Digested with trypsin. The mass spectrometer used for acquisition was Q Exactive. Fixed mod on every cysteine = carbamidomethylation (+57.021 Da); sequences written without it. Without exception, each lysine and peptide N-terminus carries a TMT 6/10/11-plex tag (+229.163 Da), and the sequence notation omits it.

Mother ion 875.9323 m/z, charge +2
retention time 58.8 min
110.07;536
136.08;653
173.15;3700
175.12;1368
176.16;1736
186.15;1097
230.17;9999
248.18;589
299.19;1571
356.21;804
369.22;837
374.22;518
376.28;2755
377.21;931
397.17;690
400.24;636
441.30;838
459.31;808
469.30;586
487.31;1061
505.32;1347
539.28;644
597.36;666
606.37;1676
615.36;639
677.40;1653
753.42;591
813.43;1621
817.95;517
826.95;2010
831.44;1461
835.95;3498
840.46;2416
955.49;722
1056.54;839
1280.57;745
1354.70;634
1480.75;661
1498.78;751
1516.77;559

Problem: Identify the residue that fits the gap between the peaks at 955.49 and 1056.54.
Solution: Observed 101.05, residue mass 101.05, matched to threonine (T).

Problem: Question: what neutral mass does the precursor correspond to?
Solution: 1749.850 Da, which is the difference m/z − 1.00728 multiplied by 2.

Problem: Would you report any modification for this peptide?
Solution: Yes. Reportable: phosphorylation on S1.

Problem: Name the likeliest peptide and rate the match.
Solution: S[Phospho]GLQTDYATEK
Confidence: high
Runners-up: nothing close

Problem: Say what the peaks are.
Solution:
mz,ion
376.28,y1+
505.32,y2+
606.37,y3+
677.40,y4+
840.46,y5+
955.49,y6+
1056.54,y7+
1354.70,y10+
397.17,b1+
487.31,y2-H2O+
356.21,b2-H3PO4+
469.30,b3-H3PO4+
597.36,b4-H3PO4+
813.43,b6-H3PO4+
539.28,a3+
826.95,p-H3PO4++
136.08,Y immonium
230.17,intact tag

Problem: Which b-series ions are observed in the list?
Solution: b1.

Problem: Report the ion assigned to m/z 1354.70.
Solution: The ion y10+ gives the peak at m/z 1354.70; it corresponds to the last 10 residues (GLQTDYATEK), charge 1+.

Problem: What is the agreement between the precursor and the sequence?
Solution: Calc. m/z 875.9369, error -5.2 ppm.

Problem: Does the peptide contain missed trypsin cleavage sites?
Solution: No missed cleavages.